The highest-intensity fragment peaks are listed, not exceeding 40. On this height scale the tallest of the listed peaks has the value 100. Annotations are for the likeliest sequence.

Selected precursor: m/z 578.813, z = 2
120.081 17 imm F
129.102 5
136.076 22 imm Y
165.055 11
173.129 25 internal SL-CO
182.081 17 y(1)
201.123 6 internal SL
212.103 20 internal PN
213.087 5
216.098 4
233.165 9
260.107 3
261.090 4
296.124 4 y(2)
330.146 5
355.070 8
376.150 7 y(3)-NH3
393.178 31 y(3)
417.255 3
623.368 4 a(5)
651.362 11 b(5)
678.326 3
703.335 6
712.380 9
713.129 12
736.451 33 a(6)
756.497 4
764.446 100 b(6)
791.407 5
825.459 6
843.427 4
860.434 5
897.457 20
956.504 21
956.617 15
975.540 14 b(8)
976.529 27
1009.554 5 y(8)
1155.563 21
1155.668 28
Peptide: FFRSLLPNY (secure)
Mods: none | Matched intensity: 57% | Bond coverage: 5 of 8 | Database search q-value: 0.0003 | Protein's organism: Homo sapiens | Precursor neutral mass: 1155.611 Da | Stretches of unproven order: F2-L5

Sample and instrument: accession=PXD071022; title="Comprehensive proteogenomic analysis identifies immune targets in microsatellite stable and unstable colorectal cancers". The origin of the sample is Homo sapiens. Frozen tumour tissue was homogenised and lysed in CHAPS. MHC I complexes were immunoprecipitated with W6/32, eluted with acid and peptides desalted on C18 stage tips. Runs used a nanoLC Aurora 25 cm C18 column with a 106 min gradient on an Orbitrap Ascend in DDA mode. The sample: material: primary tumor tissue (colon); clinical group: colorectal adenocarcinoma; extract: HLA class I peptides (W6/32 immunoprecipitation). Digestion enzyme: none used. Data were collected on Orbitrap Ascend.